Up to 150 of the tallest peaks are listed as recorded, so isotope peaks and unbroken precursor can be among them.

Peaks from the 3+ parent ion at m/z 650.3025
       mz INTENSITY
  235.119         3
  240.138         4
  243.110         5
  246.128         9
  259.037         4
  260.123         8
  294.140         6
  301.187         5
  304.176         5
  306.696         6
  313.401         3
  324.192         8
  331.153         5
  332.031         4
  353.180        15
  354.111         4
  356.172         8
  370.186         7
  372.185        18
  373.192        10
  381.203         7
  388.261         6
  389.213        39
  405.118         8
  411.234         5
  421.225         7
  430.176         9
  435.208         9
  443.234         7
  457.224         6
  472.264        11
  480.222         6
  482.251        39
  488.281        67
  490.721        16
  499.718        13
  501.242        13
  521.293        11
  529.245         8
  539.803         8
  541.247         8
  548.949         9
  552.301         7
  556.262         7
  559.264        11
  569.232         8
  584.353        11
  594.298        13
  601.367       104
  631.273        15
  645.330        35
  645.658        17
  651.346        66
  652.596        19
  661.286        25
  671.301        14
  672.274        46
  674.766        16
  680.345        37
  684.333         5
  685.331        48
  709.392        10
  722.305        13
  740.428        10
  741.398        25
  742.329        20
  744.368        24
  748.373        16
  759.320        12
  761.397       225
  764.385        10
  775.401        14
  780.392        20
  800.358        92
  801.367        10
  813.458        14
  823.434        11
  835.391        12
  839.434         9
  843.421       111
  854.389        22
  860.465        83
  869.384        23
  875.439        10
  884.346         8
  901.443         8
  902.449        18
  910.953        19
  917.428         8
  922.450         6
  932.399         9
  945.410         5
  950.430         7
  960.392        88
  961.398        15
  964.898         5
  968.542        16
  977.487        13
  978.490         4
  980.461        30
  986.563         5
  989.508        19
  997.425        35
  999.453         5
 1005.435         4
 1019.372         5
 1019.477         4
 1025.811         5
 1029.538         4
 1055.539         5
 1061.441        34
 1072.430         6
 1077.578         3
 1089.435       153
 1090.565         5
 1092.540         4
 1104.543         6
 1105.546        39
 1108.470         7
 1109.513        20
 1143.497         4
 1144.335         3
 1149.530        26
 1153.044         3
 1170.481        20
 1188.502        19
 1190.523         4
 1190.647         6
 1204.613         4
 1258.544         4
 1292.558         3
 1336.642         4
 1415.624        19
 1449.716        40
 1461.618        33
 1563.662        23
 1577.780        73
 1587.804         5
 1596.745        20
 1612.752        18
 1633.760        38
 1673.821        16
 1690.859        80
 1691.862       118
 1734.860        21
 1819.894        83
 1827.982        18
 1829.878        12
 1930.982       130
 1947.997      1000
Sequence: KPEGSWDC(+57.02)EVC(+57.02)LVQNK
ID confidence: very high
Modified residues: carbamidomethylation on C8 and carbamidomethylation on C11 | Elemental formula: C82H129N23O28S2 | Monoisotopic mass: 1947.8819 Da | Error: +1.9 ppm | Intensity explained: 28% | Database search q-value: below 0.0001 | Source protein: Nuclear pore complex protein Nup153 (Nup153, E9Q3G8) | Protein's organism: Mus musculus | Observed mass: 1947.886 Da
Fragment annotation: y3 389.213, y4 488.281, y5 601.367, y5(2+) 301.187, y6 761.397, y6(2+) 381.203, y7 860.465, y8 989.508, y9 1149.530, b6 685.331, b7 800.358, b8 960.392, b9 1089.435, b10 1188.502, b11(2+) 674.766, b12 1461.618, y3-NH3 372.185, y6-NH3 744.368, b10-H2O 1170.481, b12-H2O(2+) 722.305, a8 932.399, a9 1061.441, int VC(+57.02)L 373.192, b7 isotope 801.367, b8 isotope 961.398

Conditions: This one is from Mus musculus. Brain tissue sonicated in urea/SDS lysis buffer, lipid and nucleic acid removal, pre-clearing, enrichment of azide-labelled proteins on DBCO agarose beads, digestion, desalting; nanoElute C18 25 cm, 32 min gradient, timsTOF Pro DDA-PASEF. The sample: extract: BONCAT-labelled protein enrichment (DBCO beads). The digest was prepared with trypsin. Instrument for these spectra: timsTOF Pro.